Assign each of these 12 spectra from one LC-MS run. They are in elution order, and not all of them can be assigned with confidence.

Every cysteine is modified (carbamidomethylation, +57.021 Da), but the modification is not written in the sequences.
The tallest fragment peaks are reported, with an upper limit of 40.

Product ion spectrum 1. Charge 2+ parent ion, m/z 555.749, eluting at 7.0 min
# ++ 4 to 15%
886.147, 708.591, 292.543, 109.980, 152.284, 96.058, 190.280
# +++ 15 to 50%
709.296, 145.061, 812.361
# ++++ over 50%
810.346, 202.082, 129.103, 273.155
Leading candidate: SGGVTDDSGSTK
Certainty: highly likely, 90%
Also possible: -
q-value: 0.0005
Neutral mass: 1109.483 Da
Fragment assignments:
129.103 → y1-H2O
145.061 → b2
202.082 → b3
709.296 → y7
810.346 → y8

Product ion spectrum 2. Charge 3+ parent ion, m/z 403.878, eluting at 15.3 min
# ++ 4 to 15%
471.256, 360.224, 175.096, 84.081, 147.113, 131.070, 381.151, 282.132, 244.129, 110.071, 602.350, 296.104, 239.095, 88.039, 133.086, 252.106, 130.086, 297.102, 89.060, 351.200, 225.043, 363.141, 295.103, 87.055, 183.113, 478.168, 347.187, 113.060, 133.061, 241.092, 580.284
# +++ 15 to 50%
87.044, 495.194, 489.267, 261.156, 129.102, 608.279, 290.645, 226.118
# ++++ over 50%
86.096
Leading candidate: DQHNILEVNK
Certainty: almost certain, 99%
Also possible: -
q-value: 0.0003
Neutral mass: 1208.612 Da
Fragment assignments:
84.081 → imm. K-NH3
86.096 → imm. L/I
87.055 → imm. N
88.039 → a1
110.071 → imm. H
129.102 → y1-H2O
130.086 → y1-NH3
147.113 → y1
239.095 → b4-H2O++
244.129 → y2-NH3
261.156 → y2
360.224 → y3
363.141 → b3-H2O
381.151 → b3
471.256 → y4-H2O
478.168 → b4-NH3
489.267 → y4
495.194 → b4
580.284 → a5
602.350 → y5
608.279 → b5

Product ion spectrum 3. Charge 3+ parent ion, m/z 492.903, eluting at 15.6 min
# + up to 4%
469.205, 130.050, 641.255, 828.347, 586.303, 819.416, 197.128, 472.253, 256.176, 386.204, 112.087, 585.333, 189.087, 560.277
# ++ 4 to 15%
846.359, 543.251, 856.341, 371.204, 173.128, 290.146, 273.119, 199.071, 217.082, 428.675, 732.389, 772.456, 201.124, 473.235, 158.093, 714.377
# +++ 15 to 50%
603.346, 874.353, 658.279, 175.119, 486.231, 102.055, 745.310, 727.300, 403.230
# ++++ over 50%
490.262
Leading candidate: RVDDGDSEISLDR
Certainty: almost certain, 99%
Also possible: -
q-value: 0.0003
Neutral mass: 1475.687 Da
Fragment assignments:
102.055 → imm. E
112.087 → imm. R-NH3
158.093 → y1-NH3
173.128 → internal-IS-CO
175.119 → y1
189.087 → internal-SE-CO
199.071 → internal-SE-H2O
201.124 → internal-IS
217.082 → internal-SE
256.176 → b2
273.119 → y2-NH3
290.146 → y2
371.204 → b3
386.204 → y3-NH3
403.230 → y3
428.675 → b8-H2O++
469.205 → b4-NH3
472.253 → y4-H2O
473.235 → y4-NH3
486.231 → b4
490.262 → y4
543.251 → b5
585.333 → y5-H2O
603.346 → y5
641.255 → b6-NH3
658.279 → b6
714.377 → y6-H2O
727.300 → b7-H2O
732.389 → y6
745.310 → b7
819.416 → y7
846.359 → a8
856.341 → b8-H2O
874.353 → b8

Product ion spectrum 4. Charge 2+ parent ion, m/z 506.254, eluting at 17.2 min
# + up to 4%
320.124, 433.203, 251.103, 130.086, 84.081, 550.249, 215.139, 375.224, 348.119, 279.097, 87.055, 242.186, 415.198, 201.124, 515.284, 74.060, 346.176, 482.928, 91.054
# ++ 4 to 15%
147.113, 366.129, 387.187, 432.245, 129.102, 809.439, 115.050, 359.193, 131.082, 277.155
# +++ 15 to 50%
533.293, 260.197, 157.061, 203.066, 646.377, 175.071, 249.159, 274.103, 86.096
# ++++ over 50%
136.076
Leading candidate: SDYITGDIK
Certainty: almost certain, 99%
Also possible: -
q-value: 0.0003
Neutral mass: 1010.493 Da
Fragment assignments:
74.060 → imm. T
84.081 → imm. K-NH3
86.096 → imm. L/I
129.102 → y1-H2O
130.086 → y1-NH3
136.076 → imm. Y
147.113 → y1
175.071 → a2
203.066 → b2
215.139 → internal-IT
242.186 → y2-H2O
249.159 → internal-YI-CO
251.103 → internal-DY-CO
260.197 → y2
274.103 → internal-TGD
277.155 → internal-YI
279.097 → internal-DY
348.119 → b3-H2O
366.129 → b3
375.224 → y3
387.187 → internal-ITGD
432.245 → y4
515.284 → y5-H2O
533.293 → y5
646.377 → y6
809.439 → y7

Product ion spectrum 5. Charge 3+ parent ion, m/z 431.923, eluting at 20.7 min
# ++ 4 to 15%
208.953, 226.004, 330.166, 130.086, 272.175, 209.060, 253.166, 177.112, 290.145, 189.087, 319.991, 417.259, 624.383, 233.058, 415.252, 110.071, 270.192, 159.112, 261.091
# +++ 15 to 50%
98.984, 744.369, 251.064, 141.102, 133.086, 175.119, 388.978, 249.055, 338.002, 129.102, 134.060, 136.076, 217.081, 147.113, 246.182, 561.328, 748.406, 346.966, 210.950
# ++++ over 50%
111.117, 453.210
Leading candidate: VSELIQHLNIK
Certainty: about even, 60%
Also possible: -
Neutral mass: 1292.747 Da
Fragment assignments:
110.071 → imm. H
129.102 → y1-H2O
130.086 → y1-NH3
147.113 → y1
159.112 → a2
624.383 → y5

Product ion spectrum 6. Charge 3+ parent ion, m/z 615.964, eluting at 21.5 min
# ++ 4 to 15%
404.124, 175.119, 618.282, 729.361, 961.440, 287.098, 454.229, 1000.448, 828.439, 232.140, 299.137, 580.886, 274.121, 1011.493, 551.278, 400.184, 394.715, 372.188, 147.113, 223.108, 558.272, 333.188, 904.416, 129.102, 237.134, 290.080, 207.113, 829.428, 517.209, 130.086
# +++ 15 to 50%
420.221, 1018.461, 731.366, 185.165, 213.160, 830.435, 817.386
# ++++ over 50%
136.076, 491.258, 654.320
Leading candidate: IVLCENVGGSYYASSAR
Certainty: almost certain, 99%
Also possible: -
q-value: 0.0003
Neutral mass: 1844.870 Da
Fragment assignments:
136.076 → imm. Y
175.119 → y1
185.165 → a2
213.160 → b2
274.121 → internal-LC
290.080 → internal-CE
333.188 → y3
400.184 → internal-ENVG
404.124 → internal-CEN
420.221 → y4
491.258 → y5
517.209 → internal-LCEN
654.320 → y6
729.361 → b6
817.386 → y7
904.416 → y8
961.440 → y9
1000.448 → y10-H2O
1011.493 → b10-H2O
1018.461 → y10

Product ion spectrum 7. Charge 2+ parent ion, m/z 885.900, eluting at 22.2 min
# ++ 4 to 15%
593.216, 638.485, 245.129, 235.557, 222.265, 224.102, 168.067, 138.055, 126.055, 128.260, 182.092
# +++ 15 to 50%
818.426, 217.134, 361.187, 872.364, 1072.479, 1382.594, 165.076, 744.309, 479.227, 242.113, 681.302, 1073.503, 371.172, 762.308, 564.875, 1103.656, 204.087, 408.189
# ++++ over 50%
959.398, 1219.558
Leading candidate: SGPFYFISGANGHCEK
Certainty: highly likely, 90%
Also possible: -
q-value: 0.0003
Neutral mass: 1769.785 Da
Fragment assignments:
217.134 → internal-PF-CO
224.102 → b3-H2O
242.113 → b3
245.129 → internal-PF
371.172 → b4-H2O
408.189 → internal-PFY
681.302 → b6-H2O
744.309 → y6
872.364 → y8
959.398 → y9
1072.479 → y10
1219.558 → y11
1382.594 → y12

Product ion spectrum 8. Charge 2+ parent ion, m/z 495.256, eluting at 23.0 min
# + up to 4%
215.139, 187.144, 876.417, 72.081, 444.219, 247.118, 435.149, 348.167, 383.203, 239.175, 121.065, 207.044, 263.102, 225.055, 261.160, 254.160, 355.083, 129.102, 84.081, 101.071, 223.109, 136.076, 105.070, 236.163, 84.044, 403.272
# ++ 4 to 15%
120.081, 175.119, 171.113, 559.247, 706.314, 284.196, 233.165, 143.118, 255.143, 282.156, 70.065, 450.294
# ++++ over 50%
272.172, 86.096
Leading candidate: LGLFDGDPR
Certainty: almost certain, 99%
Also possible: -
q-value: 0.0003
Neutral mass: 988.497 Da
Fragment assignments:
70.065 → imm. P
86.096 → imm. L/I
120.081 → imm. F
143.118 → a2
171.113 → b2
175.119 → y1
233.165 → internal-LF-CO
254.160 → y2-H2O
255.143 → y2-NH3
261.160 → internal-LF
263.102 → internal-FD
272.172 → y2
284.196 → b3
435.149 → internal-FDGD
444.219 → y4
559.247 → y5
706.314 → y6
876.417 → y8

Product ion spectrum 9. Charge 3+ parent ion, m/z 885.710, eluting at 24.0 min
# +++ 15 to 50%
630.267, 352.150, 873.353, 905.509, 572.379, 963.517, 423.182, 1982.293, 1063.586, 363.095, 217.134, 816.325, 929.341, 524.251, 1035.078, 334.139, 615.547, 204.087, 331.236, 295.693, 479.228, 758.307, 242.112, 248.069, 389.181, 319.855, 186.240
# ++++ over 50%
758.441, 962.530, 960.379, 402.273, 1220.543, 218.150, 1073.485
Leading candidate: TSYASGCSDVSCDSDTGFGEAVAIAK
Certainty: highly likely, 90%
Also possible: -
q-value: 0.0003
Neutral mass: 2654.108 Da
Fragment assignments:
218.150 → y2
248.069 → internal-CS
331.236 → y3
334.139 → b3-H2O
352.150 → b3
363.095 → internal-CSD
402.273 → y4
423.182 → b4
572.379 → y6
758.441 → y8
905.509 → y9
929.341 → b9
962.530 → y10
1063.586 → y11

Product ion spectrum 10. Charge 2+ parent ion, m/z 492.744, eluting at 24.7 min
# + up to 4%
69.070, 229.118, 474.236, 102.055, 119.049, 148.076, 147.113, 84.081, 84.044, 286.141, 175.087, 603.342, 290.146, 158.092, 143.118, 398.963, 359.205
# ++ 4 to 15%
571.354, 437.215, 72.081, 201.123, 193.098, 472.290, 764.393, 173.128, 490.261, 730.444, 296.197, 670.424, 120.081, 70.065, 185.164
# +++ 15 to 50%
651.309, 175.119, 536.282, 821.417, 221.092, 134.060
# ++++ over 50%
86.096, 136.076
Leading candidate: YGIDVFDR
Certainty: almost certain, 99%
Also possible: -
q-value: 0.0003
Neutral mass: 983.473 Da
Fragment assignments:
72.081 → imm. V
86.096 → imm. L/I
120.081 → imm. F
136.076 → imm. Y
158.092 → y1-NH3
175.119 → y1
193.098 → a2
221.092 → b2
229.118 → internal-ID
286.141 → internal-GID
290.146 → y2
437.215 → y3
536.282 → y4
651.309 → y5
764.393 → y6
821.417 → y7
Looks chimeric with: LSLVVISPR [z=2] - b2 201.123, y3 359.205, y4 472.290, y5 571.354, y6 670.424

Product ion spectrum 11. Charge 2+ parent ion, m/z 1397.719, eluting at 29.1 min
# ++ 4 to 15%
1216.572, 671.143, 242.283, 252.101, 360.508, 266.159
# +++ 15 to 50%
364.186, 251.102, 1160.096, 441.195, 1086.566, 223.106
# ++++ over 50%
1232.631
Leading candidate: SYILPLDDQQYLLPHTSLVQDAHK
Certainty: about even, 60%
Also possible: -
Neutral mass: 2793.423 Da
Fragment assignments:
223.106 → a2
251.102 → b2
266.159 → y2-H2O
364.186 → b3
441.195 → internal-PLDD
1232.631 → y11

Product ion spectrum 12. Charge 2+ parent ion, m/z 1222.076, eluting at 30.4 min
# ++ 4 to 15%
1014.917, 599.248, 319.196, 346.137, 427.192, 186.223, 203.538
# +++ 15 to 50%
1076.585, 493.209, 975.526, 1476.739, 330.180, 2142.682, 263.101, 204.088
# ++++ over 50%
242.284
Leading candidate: FDFTVQNDGEDVTLETDVVTAK
Certainty: about even, 60%
Also possible: -
Neutral mass: 2442.137 Da
Fragment assignments:
263.101 → b2
319.196 → y3
493.209 → b4-H2O
975.526 → y9
1076.585 → y10
1476.739 → y14

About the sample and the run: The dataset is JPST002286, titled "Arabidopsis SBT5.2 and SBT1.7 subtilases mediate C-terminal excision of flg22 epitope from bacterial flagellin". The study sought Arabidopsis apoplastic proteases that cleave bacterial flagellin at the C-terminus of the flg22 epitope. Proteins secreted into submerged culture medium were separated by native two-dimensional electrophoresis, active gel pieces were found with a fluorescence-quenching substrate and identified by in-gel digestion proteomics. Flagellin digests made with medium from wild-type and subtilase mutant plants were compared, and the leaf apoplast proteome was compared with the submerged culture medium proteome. Recorded for this sample: organism: Arabidopsis thaliana; strain: Columbia; material: native 2D gel piece of submerged culture medium; genotype: wild type; medium: B5 liquid medium with 1% sucrose; extract: in-gel Lys-C/trypsin digest; in-gel activity: highest active spot. The peptides come from proteins digested with trypsin. Which instrument and fragmentation? Q Exactive and HCD.